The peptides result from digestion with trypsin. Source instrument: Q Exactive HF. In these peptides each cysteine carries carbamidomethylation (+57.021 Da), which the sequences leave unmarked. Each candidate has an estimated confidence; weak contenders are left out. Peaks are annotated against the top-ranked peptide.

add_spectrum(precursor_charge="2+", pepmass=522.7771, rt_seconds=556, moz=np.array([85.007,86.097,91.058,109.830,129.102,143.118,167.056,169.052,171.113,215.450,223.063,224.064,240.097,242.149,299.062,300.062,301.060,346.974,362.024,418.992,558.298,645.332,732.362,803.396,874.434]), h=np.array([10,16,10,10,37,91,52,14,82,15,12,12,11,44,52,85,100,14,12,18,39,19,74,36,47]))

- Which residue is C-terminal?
  R (arginine).

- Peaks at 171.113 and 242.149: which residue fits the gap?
  The gap equals 71.036 and corresponds to alanine (A), which has a residue mass of 71.037.

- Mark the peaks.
  558.298 [y5], 645.332 [y6], 732.362 [y7], 803.396 [y8], 874.434 [y9], 171.113 [b2], 242.149 [b3], 143.118 [a2]

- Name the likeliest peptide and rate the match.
  AVAASSPQSAR (high)

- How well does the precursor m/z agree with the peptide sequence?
  The calculated m/z comes out at 522.7753, for an error of +3.5 ppm.

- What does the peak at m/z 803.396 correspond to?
  It is y8 at m/z 803.396: the last 8 residues (ASSPQSAR), charge 1+.

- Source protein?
  Oxidoreductase (FRAAL3015, Q0RLE5), residues 51 to 61.